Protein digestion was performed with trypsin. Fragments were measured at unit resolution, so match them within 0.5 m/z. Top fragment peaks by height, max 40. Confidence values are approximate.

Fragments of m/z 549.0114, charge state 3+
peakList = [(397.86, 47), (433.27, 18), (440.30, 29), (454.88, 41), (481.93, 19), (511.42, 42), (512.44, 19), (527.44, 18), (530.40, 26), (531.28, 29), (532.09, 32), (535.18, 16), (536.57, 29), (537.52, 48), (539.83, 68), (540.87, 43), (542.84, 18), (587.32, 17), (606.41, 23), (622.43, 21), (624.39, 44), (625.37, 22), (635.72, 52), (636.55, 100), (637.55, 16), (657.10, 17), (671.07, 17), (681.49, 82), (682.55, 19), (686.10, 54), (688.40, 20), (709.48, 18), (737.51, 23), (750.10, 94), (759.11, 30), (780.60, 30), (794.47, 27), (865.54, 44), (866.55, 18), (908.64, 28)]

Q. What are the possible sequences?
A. RGLLPSIGAVGLHVKK
Probability: 99%
Also possible: none

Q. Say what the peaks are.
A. 636.55 b_13^2; 750.10 b_15^2; 681.49 y_6; 686.10 b_14^2; 537.52 b_5; 397.86 b_8^2; 624.39 b_6 or y_5; 865.54 b_9; 454.88 y_9^2; 780.60 y_7; 440.30 b_4; 908.64 y_9; 794.47 b_8; 737.51 b_7; 606.41 b_6-18 or y_5-18; 682.55 y_6 isotope; 709.48 a_7; 866.55 b_9 isotope; 433.27 b_9^2

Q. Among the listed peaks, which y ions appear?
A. y6, y7 and y9.

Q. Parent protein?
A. Pherophorin domain-containing protein (CHLRE_06g263700v5, A0A2K3DMU5), residues 210 to 225.